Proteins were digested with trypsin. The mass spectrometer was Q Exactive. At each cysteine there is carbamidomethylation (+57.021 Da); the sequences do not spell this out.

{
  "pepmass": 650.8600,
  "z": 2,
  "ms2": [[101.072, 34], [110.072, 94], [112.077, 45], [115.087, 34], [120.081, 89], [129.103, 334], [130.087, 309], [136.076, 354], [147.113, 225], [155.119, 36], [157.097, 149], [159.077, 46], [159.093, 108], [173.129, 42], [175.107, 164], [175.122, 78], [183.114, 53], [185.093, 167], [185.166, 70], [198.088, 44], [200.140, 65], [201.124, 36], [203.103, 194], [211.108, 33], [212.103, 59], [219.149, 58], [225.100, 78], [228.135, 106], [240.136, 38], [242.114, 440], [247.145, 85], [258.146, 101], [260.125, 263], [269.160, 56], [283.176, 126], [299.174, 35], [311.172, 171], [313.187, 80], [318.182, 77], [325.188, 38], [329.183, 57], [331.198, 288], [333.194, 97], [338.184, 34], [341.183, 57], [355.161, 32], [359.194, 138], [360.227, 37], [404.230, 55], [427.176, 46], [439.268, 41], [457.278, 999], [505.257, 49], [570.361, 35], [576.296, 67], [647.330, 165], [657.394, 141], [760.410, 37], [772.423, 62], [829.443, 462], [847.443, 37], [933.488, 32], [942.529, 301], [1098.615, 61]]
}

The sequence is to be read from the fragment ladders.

A neutral mass of 1299.705 Da follows from the precursor at m/z 650.8600 with charge 2+.

Starting from water plus a proton (19.018), the y series reads from the C-terminus:
y1 147.113: +128.095 = K
y(n) 360.227: +213.114 = possibly G + R, or N + V (order not shown)
y(n) 457.278: +97.051 = P
y(n) 570.361: +113.083 = L/I
y(n) 657.394: +87.033 = S
y(n) 772.423: +115.029 = D
y(n) 829.443: +57.020 = G
y(n) 942.529: +113.086 = L/I
y(n) 1098.615: +156.086 = possibly R, or G + V (order not shown)
Difference between MH+ and the last y ion: 202.10 = tentatively T + T

b series, read from the N-terminus, starting from a proton (1.007):
b2 203.103: +202.096 = possibly A + M, or T + T (order not shown)
b3 260.125: +57.022 = G
b4 359.194: +99.069 = V

From these steps alone: <gap 202.096>GVLGDSLP<gap 213.114>K. L = Leu or Ile.

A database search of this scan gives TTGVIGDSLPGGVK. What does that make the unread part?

TT accounts for the 202.096 gap (calc. 202.095).
GGV accounts for the 213.114 gap (calc. 213.111).
Total: 1299.703 Da calculated, 1299.705 Da from the precursor.

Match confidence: 0.99
What each peak is: y(1) at 147.113, y(4) at 360.227, y(5) at 457.278, y(6) at 570.361, y(7) at 657.394, y(8) at 772.423, y(9) at 829.443, y(10) at 942.529, y(12) at 1098.615, b(2) at 203.103, b(3) at 260.125, b(4) at 359.194, y(1)-H2O at 129.103, y(1)-NH3 at 130.087, b(2)-H2O at 185.093, b(3)-H2O at 242.114, b(4)-H2O at 341.183, a(2) at 175.107, a(4) at 331.198, int(GV) at 157.097, int(TG) at 159.077, int(SL-CO) at 173.129, int(SL-H2O) at 183.114, int(SL) at 201.124, int(PGG) at 212.103, int(TGV-H2O) at 240.136, int(TGV) at 258.146, int(PGGV) at 311.172, int(LPGG) at 325.188